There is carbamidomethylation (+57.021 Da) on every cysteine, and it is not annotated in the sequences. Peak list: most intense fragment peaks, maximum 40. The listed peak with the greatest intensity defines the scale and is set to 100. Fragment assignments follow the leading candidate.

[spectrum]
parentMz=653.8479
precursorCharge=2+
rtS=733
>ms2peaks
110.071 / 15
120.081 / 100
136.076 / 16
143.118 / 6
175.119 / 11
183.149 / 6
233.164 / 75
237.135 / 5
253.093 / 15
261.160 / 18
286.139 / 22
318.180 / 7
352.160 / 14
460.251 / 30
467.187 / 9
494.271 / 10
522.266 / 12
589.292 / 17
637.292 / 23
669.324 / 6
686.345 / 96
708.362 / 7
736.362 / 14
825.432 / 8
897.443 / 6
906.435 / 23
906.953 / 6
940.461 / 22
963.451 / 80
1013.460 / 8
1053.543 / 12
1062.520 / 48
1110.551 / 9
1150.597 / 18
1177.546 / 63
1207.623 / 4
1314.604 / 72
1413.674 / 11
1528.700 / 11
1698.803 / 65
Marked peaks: 825.432: y7, 940.461: y8, 1053.543: y9, 1150.597: y10, 1207.623: y11, 136.076: imm(Y)
Ranking:
1) VGPLDSVTYLDK - good, 90%
PTMs: none; Molecular formula: C59H95N13O20; Matched intensity: 8%; Bonds covered: 5 of 11; Neutral mass: 1305.681 Da; Order not shown by the fragments: S6-K12

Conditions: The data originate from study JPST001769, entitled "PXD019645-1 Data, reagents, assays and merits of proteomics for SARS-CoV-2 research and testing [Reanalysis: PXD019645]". Digestion enzyme: trypsin. The mass spectrometer was Orbitrap Fusion Lumos.